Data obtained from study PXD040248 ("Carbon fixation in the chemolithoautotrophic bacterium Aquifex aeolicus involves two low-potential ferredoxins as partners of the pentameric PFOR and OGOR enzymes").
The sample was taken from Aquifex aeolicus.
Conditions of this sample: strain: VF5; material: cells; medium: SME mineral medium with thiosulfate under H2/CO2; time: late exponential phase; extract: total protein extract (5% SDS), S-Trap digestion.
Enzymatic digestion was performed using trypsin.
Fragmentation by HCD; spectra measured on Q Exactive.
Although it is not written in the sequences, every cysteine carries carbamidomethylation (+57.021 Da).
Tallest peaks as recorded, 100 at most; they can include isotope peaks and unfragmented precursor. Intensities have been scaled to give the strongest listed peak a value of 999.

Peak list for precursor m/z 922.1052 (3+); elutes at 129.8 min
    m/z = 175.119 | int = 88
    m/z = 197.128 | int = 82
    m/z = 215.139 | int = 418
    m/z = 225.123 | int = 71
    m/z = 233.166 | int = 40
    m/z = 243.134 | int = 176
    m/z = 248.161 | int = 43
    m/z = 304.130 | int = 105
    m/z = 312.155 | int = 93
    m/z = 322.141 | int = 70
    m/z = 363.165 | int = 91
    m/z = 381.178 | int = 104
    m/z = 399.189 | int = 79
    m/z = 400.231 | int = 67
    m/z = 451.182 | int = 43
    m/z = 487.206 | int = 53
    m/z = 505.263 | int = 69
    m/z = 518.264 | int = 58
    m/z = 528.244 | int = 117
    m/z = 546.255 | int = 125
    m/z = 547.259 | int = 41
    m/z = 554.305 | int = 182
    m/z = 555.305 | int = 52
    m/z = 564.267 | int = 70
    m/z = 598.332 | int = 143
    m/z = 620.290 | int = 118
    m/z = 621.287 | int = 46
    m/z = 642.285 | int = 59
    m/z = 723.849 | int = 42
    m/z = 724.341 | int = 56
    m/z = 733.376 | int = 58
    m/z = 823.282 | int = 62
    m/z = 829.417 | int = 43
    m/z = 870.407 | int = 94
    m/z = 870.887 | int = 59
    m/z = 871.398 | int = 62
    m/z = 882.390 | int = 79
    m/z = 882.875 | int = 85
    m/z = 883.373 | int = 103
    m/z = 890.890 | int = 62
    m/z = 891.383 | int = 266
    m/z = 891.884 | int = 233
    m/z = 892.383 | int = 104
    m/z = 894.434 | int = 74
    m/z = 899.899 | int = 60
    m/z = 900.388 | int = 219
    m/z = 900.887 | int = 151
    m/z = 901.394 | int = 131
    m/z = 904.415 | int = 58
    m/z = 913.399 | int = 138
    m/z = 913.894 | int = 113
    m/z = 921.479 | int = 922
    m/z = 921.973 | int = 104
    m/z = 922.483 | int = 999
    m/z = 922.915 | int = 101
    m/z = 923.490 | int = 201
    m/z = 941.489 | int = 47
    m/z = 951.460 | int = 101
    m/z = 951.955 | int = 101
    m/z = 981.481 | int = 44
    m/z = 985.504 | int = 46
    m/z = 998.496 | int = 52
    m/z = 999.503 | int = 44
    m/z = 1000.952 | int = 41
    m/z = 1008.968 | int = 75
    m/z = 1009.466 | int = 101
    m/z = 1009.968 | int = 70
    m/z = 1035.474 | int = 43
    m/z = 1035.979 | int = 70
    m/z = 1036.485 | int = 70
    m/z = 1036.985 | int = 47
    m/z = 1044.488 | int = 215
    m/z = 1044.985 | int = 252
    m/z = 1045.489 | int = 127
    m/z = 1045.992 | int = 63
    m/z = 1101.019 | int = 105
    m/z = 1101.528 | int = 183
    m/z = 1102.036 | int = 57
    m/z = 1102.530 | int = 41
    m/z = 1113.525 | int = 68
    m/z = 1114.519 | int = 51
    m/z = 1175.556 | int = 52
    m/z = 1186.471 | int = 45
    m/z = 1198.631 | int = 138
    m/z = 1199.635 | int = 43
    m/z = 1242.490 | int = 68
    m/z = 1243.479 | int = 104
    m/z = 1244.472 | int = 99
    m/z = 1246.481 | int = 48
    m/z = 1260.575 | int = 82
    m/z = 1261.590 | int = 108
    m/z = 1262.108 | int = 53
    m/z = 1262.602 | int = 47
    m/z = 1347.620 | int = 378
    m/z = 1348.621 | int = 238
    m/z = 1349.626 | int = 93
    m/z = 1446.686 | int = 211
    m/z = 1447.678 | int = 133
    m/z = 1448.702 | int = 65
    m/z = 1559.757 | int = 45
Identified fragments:
- y2+ +TK, 248.161
- y4+ +EQ, 505.263
- y5+ +D, 620.290
- y6+ +I, 733.376
- y8+ +QH, 998.496
- y9+ +D, 1113.525
- y10+ +F, 1260.575
- y11+ +S, 1347.620
- y12+ +V, 1446.686
- y12++, 723.849
- y13+ +I, 1559.757
- y16++ +GGN, 894.434
- y17++ +N, 951.460
- y18++ +D, 1008.968
- y19++ +A, 1044.488
- y20++ +I, 1101.019
- y23++ +SSF, 1261.590
- b2+ +EI, 243.134
- b5+ +SSF, 564.267
- y19-H2O++, 1035.474
- y19-NH3++, 1035.979
- b2-H2O+, 225.123
- b3-H2O+, 312.155
- b4-H2O+, 399.189
- b5-H2O+, 546.255
- a2+, 215.139
- int. SSF-H2O, 304.130
- int. SSF, 322.141
- b5-H2O+ iso1, 547.259
- y5+ iso1, 621.287
- y17++ iso1, 951.955
- y8+ iso1, 999.503
- y18++ iso1, 1009.466
- y18++ iso2, 1009.968
- y19-NH3++ iso1, 1036.485
- y19-NH3++ iso2, 1036.985
- y19++ iso1, 1044.985
- y19++ iso2, 1045.489
- y19++ iso3, 1045.992
- y20++ iso1, 1101.528
- y20++ iso2, 1102.036
- y20++ iso3, 1102.530
- y9+ iso1, 1114.519
- y11+ iso1, 1348.621
- y11+ iso2, 1349.626
- y12+ iso1, 1447.678
Hits:
- EISSFIADNGGNIVSFDQHIDEQTK | 99%
Modifications: none; Explained intensity: 43%; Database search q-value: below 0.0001